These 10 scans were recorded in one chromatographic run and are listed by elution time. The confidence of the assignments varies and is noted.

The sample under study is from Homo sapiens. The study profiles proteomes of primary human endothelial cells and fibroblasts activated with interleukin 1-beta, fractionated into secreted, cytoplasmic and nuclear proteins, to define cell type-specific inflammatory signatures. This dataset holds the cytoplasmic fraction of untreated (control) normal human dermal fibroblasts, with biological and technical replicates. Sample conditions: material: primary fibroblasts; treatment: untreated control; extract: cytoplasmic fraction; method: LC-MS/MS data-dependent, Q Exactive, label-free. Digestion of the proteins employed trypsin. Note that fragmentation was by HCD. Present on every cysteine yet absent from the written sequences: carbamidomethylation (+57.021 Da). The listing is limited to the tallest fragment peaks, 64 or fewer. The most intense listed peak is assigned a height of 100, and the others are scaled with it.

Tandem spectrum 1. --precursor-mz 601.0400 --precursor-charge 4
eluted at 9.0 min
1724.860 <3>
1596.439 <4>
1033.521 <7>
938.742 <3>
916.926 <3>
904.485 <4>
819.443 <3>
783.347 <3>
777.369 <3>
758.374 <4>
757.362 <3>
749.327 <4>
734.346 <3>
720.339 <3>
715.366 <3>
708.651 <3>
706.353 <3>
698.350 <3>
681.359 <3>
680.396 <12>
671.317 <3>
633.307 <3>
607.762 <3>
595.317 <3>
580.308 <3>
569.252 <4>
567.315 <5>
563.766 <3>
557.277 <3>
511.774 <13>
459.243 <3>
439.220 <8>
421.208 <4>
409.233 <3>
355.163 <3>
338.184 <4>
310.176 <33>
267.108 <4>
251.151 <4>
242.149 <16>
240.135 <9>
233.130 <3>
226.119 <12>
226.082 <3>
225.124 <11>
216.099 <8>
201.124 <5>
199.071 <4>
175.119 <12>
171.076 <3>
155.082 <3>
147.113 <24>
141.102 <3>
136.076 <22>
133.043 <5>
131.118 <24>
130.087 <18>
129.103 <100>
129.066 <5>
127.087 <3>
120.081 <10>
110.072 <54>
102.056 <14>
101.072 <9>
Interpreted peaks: 129.103 [y1-H2O]; 110.072 [immonium H]; 310.176 [y2]; 147.113 [y1]; 136.076 [immonium Y]; 130.087 [y1-NH3]; 242.149 [b2]; 102.056 [immonium E]; 680.396 [y5]; 225.124 [b2-NH3]; 101.072 [immonium Q]; 439.220 [y3]; 216.099 [int. SQ]; 1033.521 [y8]; 567.315 [y4]; 133.043 [immonium C(cam)]; 904.485 [y7]; 421.208 [y3-H2O]; 251.151 [int. HL]; 267.108 [int. EH]; 338.184 [int. SHL]; 749.327 [b12++]; 409.233 [y6++]; 681.359 [y11++]
Possible peptides:
- LQDKQ(deam)EHCSQLESHLKEYK (fair, 65%)
- LQDKQEHCSQ(deam)LESHLKEYK (speculative, 20%)
- LQDKQEHCSQLESHLKEYK via the M+1 peak (speculative, 10%)
Protein: Early endosome antigen 1 (EEA1, Q15075) | Protein positions: 697-715

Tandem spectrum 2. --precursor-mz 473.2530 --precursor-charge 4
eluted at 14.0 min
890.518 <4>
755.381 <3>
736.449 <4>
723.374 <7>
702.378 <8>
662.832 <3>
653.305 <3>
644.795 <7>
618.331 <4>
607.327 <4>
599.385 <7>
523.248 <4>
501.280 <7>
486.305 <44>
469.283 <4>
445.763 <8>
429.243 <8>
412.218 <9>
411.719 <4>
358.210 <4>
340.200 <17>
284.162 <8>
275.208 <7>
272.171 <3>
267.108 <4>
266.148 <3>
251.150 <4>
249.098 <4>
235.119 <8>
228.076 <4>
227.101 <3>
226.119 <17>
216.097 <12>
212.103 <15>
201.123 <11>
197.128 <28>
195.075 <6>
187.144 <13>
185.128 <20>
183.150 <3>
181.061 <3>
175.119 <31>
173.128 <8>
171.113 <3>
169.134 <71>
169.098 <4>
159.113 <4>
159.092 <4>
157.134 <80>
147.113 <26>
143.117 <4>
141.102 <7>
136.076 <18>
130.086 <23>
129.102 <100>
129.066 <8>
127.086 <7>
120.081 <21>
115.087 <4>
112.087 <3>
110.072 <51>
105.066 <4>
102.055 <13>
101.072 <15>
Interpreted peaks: 129.102 [y1-H2O]; 157.134 [a2]; 110.072 [immonium H]; 486.305 [y4]; 147.113 [y1]; 130.086 [y1-NH3]; 185.128 [b2]; 340.200 [int. PNK]; 101.072 [immonium Q]; 102.055 [immonium E]; 412.218 [int. PVSQ]; 445.763 [y8++]; 284.162 [int. PVS]; 275.208 [y2]; 599.385 [y5]; 723.374 [y13-CH4SO++]; 501.280 [y9-H2O++]; 890.518 [y8]; 736.449 [y6]; 469.283 [y4-NH3]; 266.148 [int. PVS-H2O]; 755.381 [y13++]
Possible peptides:
- AIPVSQQM(ox)EGPHLPNKK (firm, 99%)
Protein: Calpastatin (CAST, P20810) | Protein positions: 8-24

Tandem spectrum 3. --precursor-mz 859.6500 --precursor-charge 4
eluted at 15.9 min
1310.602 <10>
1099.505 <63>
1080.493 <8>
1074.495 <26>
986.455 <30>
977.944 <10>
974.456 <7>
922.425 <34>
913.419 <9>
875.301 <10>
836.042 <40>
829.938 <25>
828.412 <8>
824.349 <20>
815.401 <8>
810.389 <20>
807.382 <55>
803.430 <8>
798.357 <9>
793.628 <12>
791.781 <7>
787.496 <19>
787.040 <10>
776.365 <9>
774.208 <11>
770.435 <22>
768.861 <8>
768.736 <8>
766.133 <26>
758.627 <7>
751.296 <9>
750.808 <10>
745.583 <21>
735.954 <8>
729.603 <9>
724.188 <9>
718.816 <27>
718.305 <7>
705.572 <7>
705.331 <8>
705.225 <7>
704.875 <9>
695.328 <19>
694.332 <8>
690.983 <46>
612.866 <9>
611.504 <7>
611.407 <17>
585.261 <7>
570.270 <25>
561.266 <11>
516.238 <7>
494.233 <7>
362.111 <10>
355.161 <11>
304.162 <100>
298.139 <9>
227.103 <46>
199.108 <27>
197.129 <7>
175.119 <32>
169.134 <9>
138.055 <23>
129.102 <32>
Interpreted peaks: 304.162 [y2]; 1099.505 [y18++]; 807.382 [y13++]; 922.425 [y15++]; 175.119 [y1]; 986.455 [y16++]; 355.161 [int. PEQ]; 977.944 [y16-NH3++]; 169.134 [a2]; 298.139 [int. PEA]; 913.419 [y15-H2O++]; 1080.493 [y28+++]; 694.332 [y11++]; 197.129 [b2]; 974.456 [y8]; 516.238 [y4]
Possible peptides:
- VPEASKSHATTEPEQTEPEQREPTPYPDER (good, 90%)
Protein: Microtubule-associated protein 1A (MAP1A, P78559) | Protein positions: 1934-1963

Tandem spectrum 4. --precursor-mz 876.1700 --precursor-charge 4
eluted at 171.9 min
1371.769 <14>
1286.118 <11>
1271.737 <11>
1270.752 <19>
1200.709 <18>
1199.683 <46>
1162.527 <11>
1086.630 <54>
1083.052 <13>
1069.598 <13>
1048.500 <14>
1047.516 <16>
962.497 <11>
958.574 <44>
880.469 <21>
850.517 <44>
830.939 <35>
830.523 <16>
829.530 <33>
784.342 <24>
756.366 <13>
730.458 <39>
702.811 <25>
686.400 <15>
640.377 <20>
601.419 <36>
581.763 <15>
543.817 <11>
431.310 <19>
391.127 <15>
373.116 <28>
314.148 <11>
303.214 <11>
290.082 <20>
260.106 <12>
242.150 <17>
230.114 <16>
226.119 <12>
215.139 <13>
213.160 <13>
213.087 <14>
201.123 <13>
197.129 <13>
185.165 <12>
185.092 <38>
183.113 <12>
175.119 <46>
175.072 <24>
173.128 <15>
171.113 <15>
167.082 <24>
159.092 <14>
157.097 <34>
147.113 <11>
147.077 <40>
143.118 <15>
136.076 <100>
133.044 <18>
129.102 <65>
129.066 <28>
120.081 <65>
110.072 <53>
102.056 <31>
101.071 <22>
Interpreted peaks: 136.076 [immonium Y]; 120.081 [immonium F]; 1086.630 [y9]; 110.072 [immonium H]; 175.119 [y1]; 958.574 [y8]; 147.077 [a2]; 730.458 [y6]; 185.092 [int. SP]; 601.419 [y5]; 830.939 [y14++]; 157.097 [int. SP-CO]; 829.530 [y7]; 102.056 [immonium E]; 129.066 [int. AG]; 373.116 [int. CET-H2O]; 175.072 [b2]; 167.082 [int. SP-H2O]; 101.071 [immonium Q]; 880.469 [y15++]; 290.082 [int. CE]; 1270.752 [y11]; 431.310 [y3]; 133.044 [immonium C(cam)]; 242.150 [int. LQ]; 173.128 [int. SL-CO]; 143.118 [int. GL-CO]; 171.113 [int. GL]; 391.127 [int. CET]; 686.400 [y12++]; 1048.500 [y27+++]; 1083.052 [y19++]; 1069.598 [y9-NH3]; 201.123 [int. SL]; 183.113 [int. SL-H2O]; 260.106 [int. VC]; 303.214 [y2]; 543.817 [y9++]
Possible peptides:
- SSPSFSSLHYQ(deam)DAGNYVCETALQEVEGLKKR (tentative, 60%)
- SSPSFSSLHYQDAGNYVCETALQEVEGLKKR via the M+1 peak (speculative, 30%)
- SSPSFSSLHYQDAGN(deam)YVCETALQEVEGLKKR (speculative, 10%)
Protein: CD166 antigen (ALCAM, Q13740) | Protein positions: 375-405

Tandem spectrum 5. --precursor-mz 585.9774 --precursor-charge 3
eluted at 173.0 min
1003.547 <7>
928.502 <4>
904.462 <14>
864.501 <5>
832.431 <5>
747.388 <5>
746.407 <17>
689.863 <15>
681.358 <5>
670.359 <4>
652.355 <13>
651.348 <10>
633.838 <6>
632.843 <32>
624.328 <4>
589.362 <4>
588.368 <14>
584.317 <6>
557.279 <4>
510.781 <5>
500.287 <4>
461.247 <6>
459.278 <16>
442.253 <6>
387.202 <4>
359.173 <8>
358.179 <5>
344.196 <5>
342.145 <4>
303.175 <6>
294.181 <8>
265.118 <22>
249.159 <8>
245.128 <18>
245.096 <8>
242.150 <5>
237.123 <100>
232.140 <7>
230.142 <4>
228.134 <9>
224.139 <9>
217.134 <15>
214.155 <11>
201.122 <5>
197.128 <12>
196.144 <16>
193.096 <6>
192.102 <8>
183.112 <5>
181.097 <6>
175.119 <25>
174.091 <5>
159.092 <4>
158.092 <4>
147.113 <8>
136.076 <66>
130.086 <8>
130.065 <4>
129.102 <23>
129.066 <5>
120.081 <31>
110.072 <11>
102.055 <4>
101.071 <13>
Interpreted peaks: 237.123 [a2]; 136.076 [immonium Y]; 632.843 [y10++]; 120.081 [immonium F]; 175.119 [y1]; 265.118 [b2]; 245.128 [int. PF]; 746.407 [y12++]; 459.278 [y3]; 217.134 [int. PF-CO]; 689.863 [y11++]; 904.462 [b8-H2O]; 101.071 [immonium Q]; 228.134 [int. IN]; 359.173 [int. NPF]; 584.317 [y9++]; 442.253 [y3-NH3]; 461.247 [y7++]; 344.196 [y5++]; 510.781 [y8++]; 624.328 [y10-NH3++]; 158.092 [y1-NH3]; 670.359 [y5-NH3]; 230.142 [y3++]; 557.279 [y4-NH3]
Possible peptides:
- TYINPFVSFLDQRR (fair, 70%)
- TYINPFVSFIDQRR (speculative, 30%)
These differ only by I and L, which have the same mass.

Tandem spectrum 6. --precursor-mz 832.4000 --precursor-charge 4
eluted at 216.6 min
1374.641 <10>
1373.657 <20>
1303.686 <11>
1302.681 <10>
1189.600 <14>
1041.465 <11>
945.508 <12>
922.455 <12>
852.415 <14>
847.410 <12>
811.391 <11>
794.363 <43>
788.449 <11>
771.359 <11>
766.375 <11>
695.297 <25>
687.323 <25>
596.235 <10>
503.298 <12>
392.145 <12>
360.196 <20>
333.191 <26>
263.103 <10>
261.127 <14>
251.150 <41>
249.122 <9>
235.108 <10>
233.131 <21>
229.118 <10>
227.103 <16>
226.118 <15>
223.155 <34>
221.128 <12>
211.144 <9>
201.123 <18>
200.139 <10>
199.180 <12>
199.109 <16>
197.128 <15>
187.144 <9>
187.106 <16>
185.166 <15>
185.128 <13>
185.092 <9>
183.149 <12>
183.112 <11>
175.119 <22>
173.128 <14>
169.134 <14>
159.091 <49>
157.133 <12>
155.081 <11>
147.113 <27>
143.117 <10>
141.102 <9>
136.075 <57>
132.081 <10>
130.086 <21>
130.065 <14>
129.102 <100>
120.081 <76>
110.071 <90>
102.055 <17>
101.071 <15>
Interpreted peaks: 129.102 [y1-H2O]; 110.071 [immonium H]; 120.081 [immonium F]; 159.091 [immonium W]; 794.363 [b7]; 251.150 [b2]; 223.155 [a2]; 147.113 [y1]; 333.191 [y2]; 687.323 [y12++]; 695.297 [b6]; 130.086 [y1-NH3]; 1373.657 [y12]; 201.123 [int. LN(deam)-CO]; 102.055 [immonium E]; 199.109 [int. EP-CO]; 227.103 [int. EP]; 852.415 [y7]; 185.128 [int. IA]; 157.133 [int. IA-CO]; 392.145 [int. DFE]; 503.298 [y4]; 922.455 [b8]; 766.375 [a7]; 771.359 [b13++]; 229.118 [int. LN(deam)]; 235.108 [int. SF]; 596.235 [b5]; 263.103 [int. DF]
Possible peptides:
- HLN(deam)DDVVKIDFEDVIAEPEGTHSFDGIWK (good, 90%)
Protein: Caveolin-1 (CAV1, Q03135) | Protein positions: 58-86

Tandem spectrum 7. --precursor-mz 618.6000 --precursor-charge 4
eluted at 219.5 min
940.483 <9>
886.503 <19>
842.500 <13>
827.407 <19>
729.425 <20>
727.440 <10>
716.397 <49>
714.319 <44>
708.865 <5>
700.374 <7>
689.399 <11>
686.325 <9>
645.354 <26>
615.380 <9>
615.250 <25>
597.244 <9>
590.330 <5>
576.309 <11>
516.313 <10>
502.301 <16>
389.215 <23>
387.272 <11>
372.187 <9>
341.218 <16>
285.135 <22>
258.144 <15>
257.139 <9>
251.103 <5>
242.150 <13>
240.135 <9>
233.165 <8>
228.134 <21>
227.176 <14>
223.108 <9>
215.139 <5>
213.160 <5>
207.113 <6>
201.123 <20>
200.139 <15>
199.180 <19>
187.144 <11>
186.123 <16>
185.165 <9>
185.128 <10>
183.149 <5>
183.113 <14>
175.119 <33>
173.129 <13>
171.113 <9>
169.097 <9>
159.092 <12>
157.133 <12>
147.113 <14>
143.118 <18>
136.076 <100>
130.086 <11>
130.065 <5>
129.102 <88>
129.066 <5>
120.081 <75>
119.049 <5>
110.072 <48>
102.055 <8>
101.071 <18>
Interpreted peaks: 136.076 [immonium Y]; 129.102 [y1-H2O]; 120.081 [immonium F]; 110.072 [immonium H]; 714.319 [b6]; 615.250 [b5]; 389.215 [y3]; 285.135 [b2]; 228.134 [int. QV]; 729.425 [y6]; 199.180 [int. II-CO]; 827.407 [b7]; 101.071 [immonium Q]; 186.123 [int. GK]; 341.218 [int. QVI]; 502.301 [y4]; 200.139 [int. QV-CO]; 258.144 [y2-NH3]; 147.113 [y1]; 227.176 [int. II]; 842.500 [y7]; 130.086 [y1-NH3]; 686.325 [a6]; 615.380 [y5]; 372.187 [y3-NH3]; 257.139 [a2]; 185.165 [int. VI-CO]; 597.244 [b5-H2O]; 940.483 [b8]; 213.160 [int. VI]; 708.865 [b12++]
Possible peptides:
- HFDSQVIIYGKQVIINLINQK via the M+1 peak (good, 90%)
Protein: Phosphatidylinositol-3-phosphatase SAC1 (SACM1L, Q9NTJ5) | Protein positions: 291-311

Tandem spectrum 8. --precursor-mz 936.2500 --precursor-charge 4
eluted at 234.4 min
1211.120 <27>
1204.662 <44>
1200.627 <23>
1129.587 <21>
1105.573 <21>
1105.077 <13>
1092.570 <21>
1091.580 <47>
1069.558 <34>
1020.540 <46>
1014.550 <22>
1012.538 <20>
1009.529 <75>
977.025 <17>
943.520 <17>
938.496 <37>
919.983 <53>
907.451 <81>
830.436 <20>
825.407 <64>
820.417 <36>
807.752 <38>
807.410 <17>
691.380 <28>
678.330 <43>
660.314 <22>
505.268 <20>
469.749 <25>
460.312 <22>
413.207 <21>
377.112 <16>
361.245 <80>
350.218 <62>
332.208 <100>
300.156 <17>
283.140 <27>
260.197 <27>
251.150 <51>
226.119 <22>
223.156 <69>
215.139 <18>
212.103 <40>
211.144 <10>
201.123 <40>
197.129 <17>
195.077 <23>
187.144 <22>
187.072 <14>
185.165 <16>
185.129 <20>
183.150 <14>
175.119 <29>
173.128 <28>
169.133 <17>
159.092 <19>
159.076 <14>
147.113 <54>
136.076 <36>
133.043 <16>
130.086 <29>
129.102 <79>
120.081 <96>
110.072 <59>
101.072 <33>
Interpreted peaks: 332.208 [b3-H2O]; 120.081 [immonium F]; 907.451 [y8]; 361.245 [y3]; 129.102 [y1-H2O]; 1009.529 [b9]; 223.156 [a2]; 825.407 [b7]; 350.218 [b3]; 110.072 [immonium H]; 147.113 [y1]; 919.983 [b16++]; 251.150 [b2]; 1091.580 [y10]; 1020.540 [y9]; 1204.662 [y11]; 201.123 [int. TV]; 938.496 [b8]; 820.417 [y7]; 1069.558 [b19++]; 101.072 [immonium Q]; 130.086 [y1-NH3]; 691.380 [y6]; 173.128 [int. TV-CO]; 260.197 [y2]; 1211.120 [b22-NH3++]; 469.749 [b8++]; 187.144 [int. TL-CO]; 460.312 [y4]; 660.314 [int. PACFLA]; 413.207 [b7++]; 1105.573 [b20++ 13C]; 505.268 [b9++]; 185.129 [int. LA]; 215.139 [int. TL]; 169.133 [int. VP-CO]; 300.156 [int. DLA]; 197.129 [int. VP]; 133.043 [immonium C(cam)]; 377.112 [int. SEC]; 159.076 [int. AD-CO]; 187.072 [int. AD]; 183.150 [int. PL-CO]; 1105.077 [b20++]; 211.144 [int. PL]
Possible peptides:
- HIVPACFLAPLKQTFDLADAQTVLALSECAVTLK via the M+1 peak (good, 90%)
Protein: Exportin-T (XPOT, O43592) | Protein positions: 872-905

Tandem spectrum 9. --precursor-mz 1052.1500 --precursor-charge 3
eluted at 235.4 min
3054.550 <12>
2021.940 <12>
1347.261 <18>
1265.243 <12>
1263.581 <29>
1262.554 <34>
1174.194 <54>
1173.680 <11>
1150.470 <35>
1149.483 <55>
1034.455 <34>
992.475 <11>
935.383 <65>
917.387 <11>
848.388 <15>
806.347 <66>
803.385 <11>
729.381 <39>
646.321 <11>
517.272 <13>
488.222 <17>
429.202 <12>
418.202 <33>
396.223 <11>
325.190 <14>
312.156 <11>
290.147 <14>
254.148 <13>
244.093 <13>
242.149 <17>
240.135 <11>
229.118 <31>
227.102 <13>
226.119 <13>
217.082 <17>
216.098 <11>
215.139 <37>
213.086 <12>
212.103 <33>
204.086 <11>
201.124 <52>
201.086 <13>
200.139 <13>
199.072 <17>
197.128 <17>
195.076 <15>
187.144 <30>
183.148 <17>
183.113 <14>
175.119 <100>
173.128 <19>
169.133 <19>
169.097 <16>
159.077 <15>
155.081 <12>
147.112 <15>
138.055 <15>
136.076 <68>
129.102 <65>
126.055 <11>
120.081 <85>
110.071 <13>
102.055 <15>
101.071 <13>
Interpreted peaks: 175.119 [y1]; 806.347 [y6]; 935.383 [y7]; 1149.483 [y9]; 1034.455 [y8]; 1262.554 [y10]; 418.202 [y3]; 488.222 [b5-H2O]; 848.388 [b8]; 159.077 [b2]; 102.055 [immonium E]; 290.147 [y2]; 101.071 [immonium Q]; 517.272 [y4]; 646.321 [y5]; 917.387 [y7-H2O]
Possible peptides:
- GTM(ox)SLQDVLTDLSAESEVLDVECEVQDR (good, 90%)
Protein: Diacylglycerol lipase-beta (DAGLB, Q8NCG7) | Protein positions: 375-402

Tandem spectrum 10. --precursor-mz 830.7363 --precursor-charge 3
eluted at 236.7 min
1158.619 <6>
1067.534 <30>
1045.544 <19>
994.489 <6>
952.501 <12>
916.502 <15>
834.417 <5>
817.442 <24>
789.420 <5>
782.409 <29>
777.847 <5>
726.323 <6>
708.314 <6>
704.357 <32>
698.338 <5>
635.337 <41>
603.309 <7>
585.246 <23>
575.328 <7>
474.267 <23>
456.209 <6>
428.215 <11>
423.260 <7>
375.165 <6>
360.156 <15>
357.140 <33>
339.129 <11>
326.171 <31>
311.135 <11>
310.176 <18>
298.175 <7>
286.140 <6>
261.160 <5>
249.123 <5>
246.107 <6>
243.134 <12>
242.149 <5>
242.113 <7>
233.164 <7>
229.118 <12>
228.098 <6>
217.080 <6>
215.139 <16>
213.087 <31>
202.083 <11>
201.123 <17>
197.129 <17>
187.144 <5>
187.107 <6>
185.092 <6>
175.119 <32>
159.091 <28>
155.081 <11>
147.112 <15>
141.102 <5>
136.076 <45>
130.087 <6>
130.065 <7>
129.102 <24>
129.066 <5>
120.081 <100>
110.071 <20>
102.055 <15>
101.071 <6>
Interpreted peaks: 120.081 [immonium F]; 136.076 [immonium Y]; 635.337 [y5]; 357.140 [int. PGSD]; 326.171 [int. PDI]; 1067.534 [y9]; 782.409 [y6]; 159.091 [immonium W]; 129.102 [y1-H2O]; 585.246 [int. PGSDVE]; 310.176 [y2]; 102.055 [immonium E]; 147.112 [y1]; 360.156 [int. FPD]; 952.501 [y8]; 423.260 [y3]; 242.113 [int. PGS]; 228.098 [b3-H2O]; 246.107 [b3]; 726.323 [b6]; 286.140 [int. IN(deam)G]; 375.165 [b4-H2O]; 708.314 [b6-H2O]; 130.087 [y1-NH3]; 456.209 [int. PGSDV]; 834.417 [y15++]
Possible peptides:
- SGTFFWPGSDVEIN(deam)GIFPDIYK (good, 90%)
Protein: Ectonucleotide pyrophosphatase/phosphodiesterase family member 1 (ENPP1, P22413) | Protein positions: 317-338
Probably co-isolated: NSEGDENYM(ox)EFLEVLTEGLER (3+), giving 175.119 [y1]; 202.083 [b2]; 474.267 [y4]; 603.309 [y5]; 704.357 [y6]; 817.442 [y7]; 916.502 [y8]; 1045.544 [y9]